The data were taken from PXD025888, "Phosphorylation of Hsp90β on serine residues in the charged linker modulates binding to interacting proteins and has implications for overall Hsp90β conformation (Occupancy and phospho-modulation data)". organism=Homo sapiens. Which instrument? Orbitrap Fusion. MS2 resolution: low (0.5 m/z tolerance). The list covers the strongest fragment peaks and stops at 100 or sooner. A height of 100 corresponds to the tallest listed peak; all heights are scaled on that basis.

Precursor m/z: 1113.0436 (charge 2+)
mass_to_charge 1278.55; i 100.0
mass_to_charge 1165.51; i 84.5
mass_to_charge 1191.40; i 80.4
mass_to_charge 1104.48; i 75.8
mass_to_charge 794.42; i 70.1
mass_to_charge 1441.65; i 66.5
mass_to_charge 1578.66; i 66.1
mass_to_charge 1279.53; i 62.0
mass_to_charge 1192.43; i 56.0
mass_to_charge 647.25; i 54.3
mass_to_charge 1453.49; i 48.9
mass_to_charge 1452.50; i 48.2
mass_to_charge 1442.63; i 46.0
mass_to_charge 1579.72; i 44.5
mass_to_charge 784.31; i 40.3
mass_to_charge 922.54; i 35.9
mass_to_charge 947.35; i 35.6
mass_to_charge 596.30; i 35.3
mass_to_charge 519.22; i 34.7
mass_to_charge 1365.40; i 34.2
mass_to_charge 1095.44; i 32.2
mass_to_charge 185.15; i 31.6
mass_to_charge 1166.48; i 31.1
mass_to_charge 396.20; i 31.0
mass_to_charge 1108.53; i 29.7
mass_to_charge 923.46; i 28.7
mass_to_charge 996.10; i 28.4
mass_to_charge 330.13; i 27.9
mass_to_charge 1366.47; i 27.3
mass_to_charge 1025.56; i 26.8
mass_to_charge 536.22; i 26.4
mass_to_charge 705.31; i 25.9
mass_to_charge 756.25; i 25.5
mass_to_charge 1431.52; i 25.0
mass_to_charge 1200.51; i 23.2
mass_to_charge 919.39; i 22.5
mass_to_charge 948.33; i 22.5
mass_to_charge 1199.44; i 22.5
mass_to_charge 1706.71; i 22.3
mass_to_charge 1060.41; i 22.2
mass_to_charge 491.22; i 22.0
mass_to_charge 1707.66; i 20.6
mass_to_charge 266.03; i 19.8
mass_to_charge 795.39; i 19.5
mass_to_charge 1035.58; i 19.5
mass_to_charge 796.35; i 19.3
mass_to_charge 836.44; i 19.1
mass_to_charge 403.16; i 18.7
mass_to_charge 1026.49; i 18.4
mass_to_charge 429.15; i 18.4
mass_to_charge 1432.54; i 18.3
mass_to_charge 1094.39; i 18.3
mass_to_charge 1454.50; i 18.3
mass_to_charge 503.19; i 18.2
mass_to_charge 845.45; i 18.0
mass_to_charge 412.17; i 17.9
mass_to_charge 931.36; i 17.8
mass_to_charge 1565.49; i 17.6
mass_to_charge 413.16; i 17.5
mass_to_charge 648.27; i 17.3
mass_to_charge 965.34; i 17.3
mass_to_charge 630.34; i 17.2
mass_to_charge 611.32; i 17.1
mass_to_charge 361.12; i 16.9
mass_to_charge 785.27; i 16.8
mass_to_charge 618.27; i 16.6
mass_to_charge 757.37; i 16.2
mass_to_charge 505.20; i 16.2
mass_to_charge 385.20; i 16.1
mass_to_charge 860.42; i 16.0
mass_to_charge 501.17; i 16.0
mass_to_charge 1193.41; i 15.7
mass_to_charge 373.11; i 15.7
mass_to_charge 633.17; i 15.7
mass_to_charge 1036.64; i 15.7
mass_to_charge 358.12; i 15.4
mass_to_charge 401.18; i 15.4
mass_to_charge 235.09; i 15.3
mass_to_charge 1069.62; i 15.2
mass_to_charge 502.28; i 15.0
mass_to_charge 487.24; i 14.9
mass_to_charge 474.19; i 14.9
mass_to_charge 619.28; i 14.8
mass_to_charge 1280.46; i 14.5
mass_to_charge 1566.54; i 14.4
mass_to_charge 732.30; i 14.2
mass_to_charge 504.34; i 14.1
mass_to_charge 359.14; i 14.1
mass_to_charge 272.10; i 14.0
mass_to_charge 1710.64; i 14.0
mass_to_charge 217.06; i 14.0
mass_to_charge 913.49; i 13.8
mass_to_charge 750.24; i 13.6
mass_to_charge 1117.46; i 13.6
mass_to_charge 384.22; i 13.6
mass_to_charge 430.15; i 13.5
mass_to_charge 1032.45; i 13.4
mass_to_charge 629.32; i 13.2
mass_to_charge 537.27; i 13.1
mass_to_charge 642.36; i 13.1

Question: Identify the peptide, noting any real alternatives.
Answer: SFFHQHYLGGQEPTPSNIR[+10.0083]
Est. probability: 99%
Lower-ranked matches: none found

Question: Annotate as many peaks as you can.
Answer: 185.15 y1, 217.06 b2-H2O, 235.09 b2, 412.17 y3, 491.22 a4, 501.17 b4-H2O, 519.22 b4, 596.30 y5, 629.32 b5-H2O, 647.25 b5, 648.27 b5 isotope, 784.31 b6, 785.27 b6 isotope, 794.42 y7, 795.39 y7 isotope, 919.39 a7, 922.54 y16++, 923.46 y8, 947.35 b7, 948.33 b7 isotope, 996.10 y17++, 1032.45 a8, 1060.41 b8, 1069.62 y18++, 1104.48 prec-H2O++, 1108.53 y10, 1117.46 b9, 1165.51 y11, 1166.48 y11 isotope, 1278.55 y12, 1279.53 y12 isotope, 1431.52 b12, 1432.54 b12 isotope, 1441.65 y13, 1442.63 y13 isotope, 1578.66 y14, 1579.72 y14 isotope, 1706.71 y15, 1707.66 y15 isotope